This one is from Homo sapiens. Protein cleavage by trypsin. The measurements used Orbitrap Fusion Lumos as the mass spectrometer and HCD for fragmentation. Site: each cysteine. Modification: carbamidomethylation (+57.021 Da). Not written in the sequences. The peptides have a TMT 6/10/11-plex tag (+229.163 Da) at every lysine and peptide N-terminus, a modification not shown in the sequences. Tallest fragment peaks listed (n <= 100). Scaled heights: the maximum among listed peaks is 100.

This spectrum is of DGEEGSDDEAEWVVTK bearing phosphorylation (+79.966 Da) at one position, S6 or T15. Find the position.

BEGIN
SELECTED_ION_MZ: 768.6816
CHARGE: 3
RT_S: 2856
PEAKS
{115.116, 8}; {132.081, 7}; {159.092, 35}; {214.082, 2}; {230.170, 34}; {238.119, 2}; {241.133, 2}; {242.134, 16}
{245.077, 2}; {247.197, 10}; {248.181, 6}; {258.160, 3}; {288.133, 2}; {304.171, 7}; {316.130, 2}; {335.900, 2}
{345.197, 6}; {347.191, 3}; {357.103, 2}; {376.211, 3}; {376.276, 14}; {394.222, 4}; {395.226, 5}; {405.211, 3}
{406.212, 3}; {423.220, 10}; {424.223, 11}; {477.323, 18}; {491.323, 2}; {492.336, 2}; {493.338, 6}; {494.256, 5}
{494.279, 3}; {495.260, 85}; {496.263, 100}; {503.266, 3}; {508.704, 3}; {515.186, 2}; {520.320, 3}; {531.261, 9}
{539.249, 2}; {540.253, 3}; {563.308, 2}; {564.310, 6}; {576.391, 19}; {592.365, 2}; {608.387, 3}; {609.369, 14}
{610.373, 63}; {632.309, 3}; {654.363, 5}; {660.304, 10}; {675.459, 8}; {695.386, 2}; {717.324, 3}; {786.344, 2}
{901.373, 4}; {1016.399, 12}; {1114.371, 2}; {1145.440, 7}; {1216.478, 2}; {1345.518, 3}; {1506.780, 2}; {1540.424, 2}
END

Judged by y(2) at 477.323, y(3) at 576.391 and y(4) at 675.459, the fit is to S6 and not to T15. The modified residue is S6: DGEEGS[+79.9663]DDEAEWVVTK.

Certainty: 99%
Peak annotations:
y(1)	376.276
y(2)	477.323
y(3)	576.391
y(4)	675.459
b(1)	345.197
b(3)	531.261
b(4)	660.304
b(5)	717.324
b(8)	1114.371
b(6)-H3PO4	786.344
b(7)-H3PO4	901.373
b(8)-H3PO4	1016.399
b(9)-H3PO4	1145.440
b(10)-H3PO4	1216.478
b(11)-H3PO4	1345.518
a(3)	503.266
a(4)	632.309
immonium W	159.092
cleaved tag	230.170